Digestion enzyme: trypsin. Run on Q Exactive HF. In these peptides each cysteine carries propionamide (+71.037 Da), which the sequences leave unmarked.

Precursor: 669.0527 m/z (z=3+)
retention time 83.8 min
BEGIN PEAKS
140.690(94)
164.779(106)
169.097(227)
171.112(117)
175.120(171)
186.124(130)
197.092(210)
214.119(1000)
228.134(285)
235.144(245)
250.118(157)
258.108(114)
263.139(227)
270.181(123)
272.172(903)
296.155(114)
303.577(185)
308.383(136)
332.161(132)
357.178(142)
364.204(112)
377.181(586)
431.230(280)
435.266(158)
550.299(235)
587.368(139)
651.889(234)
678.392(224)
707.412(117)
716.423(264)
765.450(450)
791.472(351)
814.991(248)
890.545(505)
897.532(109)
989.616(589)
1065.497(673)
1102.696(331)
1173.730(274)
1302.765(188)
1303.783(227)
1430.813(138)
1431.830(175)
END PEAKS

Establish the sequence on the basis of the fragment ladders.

Precursor: m/z 669.0527; charge: 3+; neutral mass: 2004.136 Da.

From a start of water plus a proton (19.018), the y ions read from the C-terminal end:
y1 175.120: +156.102 = R
y3 435.266: +260.146 = maybe F + L/I; order not shown
y4 550.299: +115.033 = D
y5 678.392: +128.093 = K
y6 791.472: +113.080 = L/I
y7 890.545: +99.073 = V
y8 989.616: +99.071 = V
y9 1102.696: +113.080 = L/I
y10 1173.730: +71.034 = A
y11 1302.765: +129.035 = E
y12 1430.813: +128.048 = Q
Going from the last y ion to the whole peptide (MH+): 574.33 = a stretch that the mass alone does not identify

Stepping through the b ions from the N-terminus, beginning from a proton (1.007):
b2 214.119: +213.112 = maybe G + R, or N + V; order not shown
b3 377.181: +163.062 = Y

Joining the ladders at b 377.181 and y 1430.813: 198.16 = a gap consistent with V + V

Sequence with mass gaps: (213.112 Da)Y(198.16 Da)QEALVVLKD(260.146 Da)R. Each L may be isoleucine.

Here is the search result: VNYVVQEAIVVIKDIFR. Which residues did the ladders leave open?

213.112 Da is VN, whose residues add up to 213.111.
198.16 Da is VV, whose residues add up to 198.137.
260.146 Da is IF, whose residues add up to 260.152.
Whole peptide: calculated 2004.141 Da, measured 2004.136.

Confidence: 0.99
Annotation: b2 at 214.119; y8 at 989.616; b3 at 377.181; y7 at 890.545; y13(2+) at 765.450; y6 at 791.472; y9 at 1102.696; internal-VQ at 228.134; y10 at 1173.730; y14(2+) at 814.991; internal-YV-28 at 235.144; y4 at 550.299; y11(2+) at 651.889; internal-YV at 263.139; y5 at 678.392; b2-17 at 197.092; y11 at 1302.765; y1 at 175.120; y3 at 435.266; internal-VQE at 357.178; y10(2+) at 587.368; y12 at 1430.813; a2 at 186.124; y12-17(2+) at 707.412; internal-QE at 258.108